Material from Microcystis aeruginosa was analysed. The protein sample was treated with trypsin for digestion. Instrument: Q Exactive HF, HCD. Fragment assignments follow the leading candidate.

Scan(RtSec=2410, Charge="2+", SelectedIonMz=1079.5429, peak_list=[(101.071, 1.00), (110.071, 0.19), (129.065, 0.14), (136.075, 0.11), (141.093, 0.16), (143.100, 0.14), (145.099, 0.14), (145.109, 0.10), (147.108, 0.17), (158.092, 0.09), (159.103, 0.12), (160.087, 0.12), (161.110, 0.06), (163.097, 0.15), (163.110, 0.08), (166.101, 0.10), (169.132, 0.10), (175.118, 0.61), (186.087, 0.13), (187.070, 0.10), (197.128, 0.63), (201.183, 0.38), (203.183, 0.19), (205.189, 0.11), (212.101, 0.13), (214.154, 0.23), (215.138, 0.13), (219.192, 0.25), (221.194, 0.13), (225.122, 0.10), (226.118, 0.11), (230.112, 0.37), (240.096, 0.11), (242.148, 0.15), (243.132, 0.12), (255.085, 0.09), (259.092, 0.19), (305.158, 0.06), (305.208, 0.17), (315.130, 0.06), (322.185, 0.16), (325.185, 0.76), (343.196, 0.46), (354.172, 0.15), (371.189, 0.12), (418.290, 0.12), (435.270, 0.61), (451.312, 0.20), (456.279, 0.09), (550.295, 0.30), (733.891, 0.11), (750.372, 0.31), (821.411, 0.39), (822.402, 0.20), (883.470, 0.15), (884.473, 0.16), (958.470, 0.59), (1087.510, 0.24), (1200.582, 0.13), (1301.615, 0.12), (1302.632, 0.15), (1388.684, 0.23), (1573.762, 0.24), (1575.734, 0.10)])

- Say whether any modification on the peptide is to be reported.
  No, none.

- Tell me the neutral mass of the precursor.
  Multiplying (m/z − 1.00728) by 2 gives a neutral mass of 2157.071 Da.

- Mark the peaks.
  175.118 (y1 +R) | 322.185 (y2 +F) | 435.270 (y3 +I) | 550.295 (y4 +D) | 750.372 (y6 +AE) | 821.411 (y7 +A) | 1087.510 (y9 +EH) | 1200.582 (y10 +L) | 1388.684 (y12 +ST) | 1573.762 (y14 +GQ) | 215.138 (b2 +LT) | 343.196 (b3 +Q) | 456.279 (b4 +L) | 958.470 (b9) | 158.092 (y1-NH3) | 305.158 (y2-NH3) | 197.128 (b2-H2O) | 325.185 (b3-H2O) | 186.087 (internal-GQ) | 187.070 (internal-EG) | 212.101 (internal-TQ-H2O) | 214.154 (internal-QL-CO) | 225.122 (internal-LE-H2O) | 230.112 (internal-TQ) | 242.148 (internal-QL) | 243.132 (internal-LE) | 315.130 (internal-EGQ) | 371.189 (internal-QLE) | 101.071 (imm(Q)) | 110.071 (imm(H))

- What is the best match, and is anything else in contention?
  LTQLEGQSTLEHAAEDIFR
Certainty: high